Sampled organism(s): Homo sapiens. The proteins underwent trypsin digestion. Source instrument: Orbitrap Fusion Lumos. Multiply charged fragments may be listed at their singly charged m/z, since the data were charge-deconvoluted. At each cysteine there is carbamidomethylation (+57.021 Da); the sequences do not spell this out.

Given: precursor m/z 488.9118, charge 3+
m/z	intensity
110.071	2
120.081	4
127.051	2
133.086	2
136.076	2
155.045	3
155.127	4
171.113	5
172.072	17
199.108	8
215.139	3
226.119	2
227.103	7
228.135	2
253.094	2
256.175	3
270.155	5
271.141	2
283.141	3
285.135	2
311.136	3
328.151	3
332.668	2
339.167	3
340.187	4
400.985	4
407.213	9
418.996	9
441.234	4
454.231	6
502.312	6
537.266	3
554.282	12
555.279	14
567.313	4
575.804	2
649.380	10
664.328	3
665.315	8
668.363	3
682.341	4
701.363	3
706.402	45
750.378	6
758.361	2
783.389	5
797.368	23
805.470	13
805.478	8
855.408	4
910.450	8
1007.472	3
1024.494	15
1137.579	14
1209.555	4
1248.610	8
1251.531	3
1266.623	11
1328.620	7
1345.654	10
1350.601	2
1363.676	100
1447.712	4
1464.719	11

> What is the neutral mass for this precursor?
Mass (neutral) 1463.714 Da, computed as (m/z − 1.00728) × 3.

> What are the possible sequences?
  TPELNLDQFHDK[Label:13C(6)15N(2)] (99%)

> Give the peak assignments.
155.127 [y1+] | 270.155 [y2+] | 407.213 [y3+] | 554.282 [y4+] | 682.341 [y5+] | 797.368 [y6+] | 910.450 [y7+] | 1024.494 [y8+] | 1137.579 [y9+] | 1266.623 [y10+] | 1363.676 [y11+] | 199.108 [b2+] | 328.151 [b3+] | 441.234 [b4+] | 555.279 [b5+] | 668.363 [b6+] | 783.389 [b7+] | 664.328 [y5-H2O+] | 665.315 [y5-NH3+] | 332.668 [y5-H2O++] | 1007.472 [y8-NH3+] | 1248.610 [y10-H2O+] | 1345.654 [y11-H2O+] | 537.266 [b5-H2O+] | 171.113 [a2+] | 1464.719 [precursor+] | 227.103 [internal PE] | 228.135 [internal LN] | 253.094 [internal HD] | 285.135 [internal FH] | 340.187 [internal PEL] | 454.231 [internal PELN] | 567.313 [internal PELNL] | 110.071 [imm. H] | 120.081 [imm. F]

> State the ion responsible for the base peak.
What appears at m/z 1363.676 is y11+, namely the last 11 residues (PELNLDQFHDK), charge 1+.

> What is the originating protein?
Calnexin (CANX, P27824), residues 171 to 182.

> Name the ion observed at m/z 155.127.
The peak at m/z 155.127 is y1+: the last residue (K), charge 1+.